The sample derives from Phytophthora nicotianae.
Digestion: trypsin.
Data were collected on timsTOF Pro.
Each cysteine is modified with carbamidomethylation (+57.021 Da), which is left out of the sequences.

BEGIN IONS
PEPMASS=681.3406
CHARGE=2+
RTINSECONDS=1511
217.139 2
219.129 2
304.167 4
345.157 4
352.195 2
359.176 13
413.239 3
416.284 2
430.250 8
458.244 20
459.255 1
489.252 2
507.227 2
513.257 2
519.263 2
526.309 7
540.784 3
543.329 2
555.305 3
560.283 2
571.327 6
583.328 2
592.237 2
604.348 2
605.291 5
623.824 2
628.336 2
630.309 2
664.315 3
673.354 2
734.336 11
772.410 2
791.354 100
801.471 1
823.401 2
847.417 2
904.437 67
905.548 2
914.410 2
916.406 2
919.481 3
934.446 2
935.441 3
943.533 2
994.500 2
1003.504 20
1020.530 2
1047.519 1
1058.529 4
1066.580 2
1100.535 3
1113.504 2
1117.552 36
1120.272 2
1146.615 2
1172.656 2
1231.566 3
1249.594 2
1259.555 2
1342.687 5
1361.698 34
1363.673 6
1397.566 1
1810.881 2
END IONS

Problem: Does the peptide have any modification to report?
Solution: No modification to report.

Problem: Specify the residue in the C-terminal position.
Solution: Arginine, written R.

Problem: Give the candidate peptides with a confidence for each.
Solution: IMNVIGESVDER
Estimated confidence: almost certain, 99%

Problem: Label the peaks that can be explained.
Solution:
217.139: a2+
304.167: y2+
359.176: b3+
430.250: a4+
458.244: b4+
571.327: b5+
605.291: y5+
734.336: y6+
791.354: y7+
904.437: y8+
1003.504: y9+
1058.529: b10+
1100.535: y10-NH3+
1117.552: y10+
1231.566: y11-NH3+

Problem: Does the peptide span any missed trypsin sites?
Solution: Zero.

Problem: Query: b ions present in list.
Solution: b3, b4, b5 and b10.

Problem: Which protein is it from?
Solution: ATP synthase subunit beta (AM587_10013144, W2GK80), residues 112 to 123.